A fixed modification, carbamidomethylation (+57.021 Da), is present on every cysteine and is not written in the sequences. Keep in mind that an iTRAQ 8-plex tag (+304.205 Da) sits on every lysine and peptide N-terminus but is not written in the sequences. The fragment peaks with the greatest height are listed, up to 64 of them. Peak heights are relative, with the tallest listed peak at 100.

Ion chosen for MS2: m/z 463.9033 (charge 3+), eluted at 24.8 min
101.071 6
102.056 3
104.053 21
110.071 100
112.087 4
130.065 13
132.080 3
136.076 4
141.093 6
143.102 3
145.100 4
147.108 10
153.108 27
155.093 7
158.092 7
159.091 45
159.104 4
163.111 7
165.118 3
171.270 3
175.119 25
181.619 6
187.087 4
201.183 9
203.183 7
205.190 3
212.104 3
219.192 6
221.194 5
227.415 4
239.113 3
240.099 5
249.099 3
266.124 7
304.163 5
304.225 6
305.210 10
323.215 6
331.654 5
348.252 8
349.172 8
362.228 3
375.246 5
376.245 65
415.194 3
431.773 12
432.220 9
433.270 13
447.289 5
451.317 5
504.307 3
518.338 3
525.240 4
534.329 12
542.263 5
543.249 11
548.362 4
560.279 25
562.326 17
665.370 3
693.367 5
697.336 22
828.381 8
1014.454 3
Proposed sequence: AWMHQQER
Certainty: 99%
Also possible: n/a
Modifications: only the fixed ones
Precursor error: -3.3 ppm
Share of listed intensity explained: 66%
Identified fragments: [(175.119, "y1+"), (304.163, "y2+"), (432.220, "y3+"), (560.279, "y4+"), (697.336, "y5+"), (349.172, "y5++"), (828.381, "y6+"), (1014.454, "y7+"), (376.245, "b1+"), (562.326, "b2+"), (693.367, "b3+"), (158.092, "y1-NH3+"), (415.194, "y3-NH3+"), (542.263, "y4-H2O+"), (543.249, "y4-NH3+"), (348.252, "a1+"), (534.329, "a2+"), (665.370, "a3+"), (266.124, "HQ internal"), (101.071, "imm(Q)"), (102.056, "imm(E)"), (104.053, "imm(M)"), (110.071, "imm(H)"), (112.087, "imm(R-NH3)"), (159.091, "imm(W)"), (305.210, "cleaved tag")]

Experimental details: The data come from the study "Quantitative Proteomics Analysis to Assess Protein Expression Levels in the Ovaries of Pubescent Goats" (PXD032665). Taxonomy: Capra hircus. The sample: strain: Anhui white goat; material: ovary; itraq mix: prepubertal and pubertal ovaries. The proteins were cleaved with trypsin. MS instrument: Q Exactive HF.